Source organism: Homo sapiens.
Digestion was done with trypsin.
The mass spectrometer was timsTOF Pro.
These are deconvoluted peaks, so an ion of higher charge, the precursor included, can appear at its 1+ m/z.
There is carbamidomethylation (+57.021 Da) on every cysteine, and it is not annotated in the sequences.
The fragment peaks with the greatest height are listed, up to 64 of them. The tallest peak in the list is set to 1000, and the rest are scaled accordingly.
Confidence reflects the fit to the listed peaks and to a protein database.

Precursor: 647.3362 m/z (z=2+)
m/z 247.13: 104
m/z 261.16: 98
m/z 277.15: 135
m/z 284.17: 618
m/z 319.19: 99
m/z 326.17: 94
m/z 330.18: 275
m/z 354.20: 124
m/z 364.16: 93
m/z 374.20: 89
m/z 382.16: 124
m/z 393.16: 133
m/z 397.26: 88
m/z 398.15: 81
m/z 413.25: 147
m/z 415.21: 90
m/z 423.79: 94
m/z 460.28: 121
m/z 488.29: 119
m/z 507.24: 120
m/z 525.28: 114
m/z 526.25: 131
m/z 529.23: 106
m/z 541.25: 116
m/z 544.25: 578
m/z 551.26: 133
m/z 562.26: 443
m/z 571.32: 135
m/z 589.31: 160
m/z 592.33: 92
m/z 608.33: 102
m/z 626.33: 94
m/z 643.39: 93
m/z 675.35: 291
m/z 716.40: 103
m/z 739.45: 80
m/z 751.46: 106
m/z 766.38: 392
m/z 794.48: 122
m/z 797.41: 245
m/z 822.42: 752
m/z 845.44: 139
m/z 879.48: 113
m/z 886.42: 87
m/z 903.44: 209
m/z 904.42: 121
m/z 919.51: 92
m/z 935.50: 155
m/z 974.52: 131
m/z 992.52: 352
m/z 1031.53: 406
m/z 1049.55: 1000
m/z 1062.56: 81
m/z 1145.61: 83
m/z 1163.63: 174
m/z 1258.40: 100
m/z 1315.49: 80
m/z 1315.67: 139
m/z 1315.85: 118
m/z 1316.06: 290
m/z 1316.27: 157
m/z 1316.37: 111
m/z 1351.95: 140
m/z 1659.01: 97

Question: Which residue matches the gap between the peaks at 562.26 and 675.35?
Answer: The gap amounts to 113.09; the matching residue is leucine or isoleucine (L/I) at residue mass 113.08.

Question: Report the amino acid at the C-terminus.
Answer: The residue is lysine (K).

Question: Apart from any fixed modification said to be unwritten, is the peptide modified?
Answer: Yes. Present: deamidation on N9.

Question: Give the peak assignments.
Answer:
ion	m/z
y(2)	284.17
y(9)++	525.28
y(4)-H2O	544.25
y(4)	562.26
y(5)	675.35
y(6)	822.42
y(7)	935.50
y(8)	992.52
y(9)	1049.55
y(10)-NH3	1145.61

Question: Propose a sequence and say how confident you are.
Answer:
1. MIGGLFIYN[Deamidated]HK	high, 95%

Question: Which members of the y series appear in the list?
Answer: y2, y4, y5, y6, y7, y8 and y9.

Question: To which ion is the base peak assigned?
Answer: It is y(9) at m/z 1049.55: the last 9 residues (GGLFIYNHK), charge 1+.

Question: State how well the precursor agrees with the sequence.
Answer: The calculated m/z is 647.3366, so the error is -0.7 ppm.